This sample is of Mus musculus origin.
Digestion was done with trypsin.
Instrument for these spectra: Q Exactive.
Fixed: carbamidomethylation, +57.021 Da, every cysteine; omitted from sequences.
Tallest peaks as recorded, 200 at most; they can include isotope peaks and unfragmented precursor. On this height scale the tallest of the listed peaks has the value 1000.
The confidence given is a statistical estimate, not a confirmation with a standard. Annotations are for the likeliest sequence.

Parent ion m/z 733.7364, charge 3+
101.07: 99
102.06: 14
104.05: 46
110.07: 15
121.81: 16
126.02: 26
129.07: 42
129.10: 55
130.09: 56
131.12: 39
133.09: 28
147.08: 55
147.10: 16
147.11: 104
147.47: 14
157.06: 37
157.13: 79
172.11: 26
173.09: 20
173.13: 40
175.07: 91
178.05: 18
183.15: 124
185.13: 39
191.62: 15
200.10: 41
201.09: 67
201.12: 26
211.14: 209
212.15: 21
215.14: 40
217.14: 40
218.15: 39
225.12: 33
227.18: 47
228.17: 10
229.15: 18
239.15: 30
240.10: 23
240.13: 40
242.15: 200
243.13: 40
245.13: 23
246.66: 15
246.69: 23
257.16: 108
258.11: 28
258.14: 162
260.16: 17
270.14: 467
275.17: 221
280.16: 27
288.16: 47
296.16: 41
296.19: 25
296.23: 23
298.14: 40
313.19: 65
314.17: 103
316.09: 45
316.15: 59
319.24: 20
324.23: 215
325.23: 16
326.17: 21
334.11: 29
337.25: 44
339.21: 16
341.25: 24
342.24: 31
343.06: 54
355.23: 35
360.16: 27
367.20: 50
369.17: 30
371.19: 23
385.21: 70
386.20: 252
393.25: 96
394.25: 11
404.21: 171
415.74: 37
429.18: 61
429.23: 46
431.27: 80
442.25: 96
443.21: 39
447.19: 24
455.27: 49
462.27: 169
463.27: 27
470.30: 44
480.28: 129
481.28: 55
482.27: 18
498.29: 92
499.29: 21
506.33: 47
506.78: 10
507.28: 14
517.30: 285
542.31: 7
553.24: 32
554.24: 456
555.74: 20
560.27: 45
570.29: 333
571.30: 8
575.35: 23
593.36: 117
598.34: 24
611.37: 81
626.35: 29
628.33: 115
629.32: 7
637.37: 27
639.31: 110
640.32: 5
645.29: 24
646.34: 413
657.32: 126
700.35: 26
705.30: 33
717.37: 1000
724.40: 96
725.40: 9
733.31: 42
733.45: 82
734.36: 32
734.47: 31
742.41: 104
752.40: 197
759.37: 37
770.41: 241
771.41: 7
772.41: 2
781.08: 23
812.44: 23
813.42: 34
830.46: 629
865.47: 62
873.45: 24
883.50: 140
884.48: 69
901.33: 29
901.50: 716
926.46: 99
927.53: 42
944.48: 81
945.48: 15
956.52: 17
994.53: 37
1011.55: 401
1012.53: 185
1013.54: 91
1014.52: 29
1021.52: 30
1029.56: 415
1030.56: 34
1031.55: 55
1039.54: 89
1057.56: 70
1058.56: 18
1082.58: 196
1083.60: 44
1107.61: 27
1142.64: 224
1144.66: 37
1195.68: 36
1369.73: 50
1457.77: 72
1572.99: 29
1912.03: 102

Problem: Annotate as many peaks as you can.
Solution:
ion	m/z
y1	147.11
y2	275.17
y3	404.21
y4	517.30
y5	646.34
y6	717.37
y7	830.46
y7^2+	415.74
y8	901.50
y9	1029.56
y10	1142.64
y13	1457.77
y17	1912.03
y17^2+	956.52
b2	175.07
b3	288.16
b4	385.21
b5	498.29
b6	611.37
b7	742.41
b9	944.48
b10	1057.56
b13	1369.73
y1-H2O	129.10
y1-NH3	130.09
y2-H2O	257.16
y2-NH3	258.14
y3-H2O	386.20
y5-H2O	628.33
y6-NH3	700.35
y7-H2O	812.44
y7-NH3	813.42
y8-NH3	884.48
y9-H2O	1011.55
y9-NH3	1012.53
b2-H2O	157.06
b3-H2O	270.14
b4-H2O	367.20
b5-H2O	480.28
b6-H2O	593.36
b7-H2O	724.40
b9-H2O	926.46
b10-H2O	1039.54
a2	147.08
a3	260.16
a5	470.30
internal-AL-CO	157.13
internal-QA-CO	172.11
internal-AE-CO	173.09
internal-SL-CO	173.13
internal-LP-CO	183.15
internal-AL	185.13
internal-QA	200.10
internal-AE	201.09
internal-SL	201.12
internal-LP	211.14
internal-EL-CO	215.14
internal-EL-H2O	225.12
internal-LL	227.18
internal-EQ-H2O	240.10
internal-IQ	242.15
internal-EL	243.13
internal-LM	245.13
internal-EQ	258.11
internal-LAE-H2O	296.16
internal-DSI-H2O	298.14
internal-IQA	313.19
internal-LAE	314.17
internal-MDS-H2O	316.09
internal-DSI	316.15
internal-LPL	324.23
internal-MDS	334.11
internal-LMD	360.16
internal-LEQ	371.19
internal-DSII	429.23
internal-AELE	443.21
internal-LMDS	447.19
internal-PLLM	455.27
internal-PLLMD	570.29
internal-PLLMDS	657.32
imm Q	101.07
imm E	102.06
imm M	104.05
internal-LP 13C	212.15
internal-LPL 13C	325.23
b5-H2O 13C	481.28
b5 13C	499.29
internal-PLLMD 13C	571.30
y5-H2O 13C	629.32
b7-H2O 13C	725.40
b9 13C	945.48
y9 13C	1030.56
b10 13C	1058.56

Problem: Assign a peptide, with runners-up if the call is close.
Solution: SSLPLLMDSIIQALAELEQK (confident)

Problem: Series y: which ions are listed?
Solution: y1, y2, y3, y4, y5, y6, y7, y8, y9, y10, y13 and y17.

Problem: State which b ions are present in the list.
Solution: b2, b3, b4, b5, b6, b7, b9, b10 and b13.

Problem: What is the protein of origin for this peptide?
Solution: N-acetylmuramoyl-L-alanine amidase (Pglyrp2, Q8VCS0), residues 23 to 42.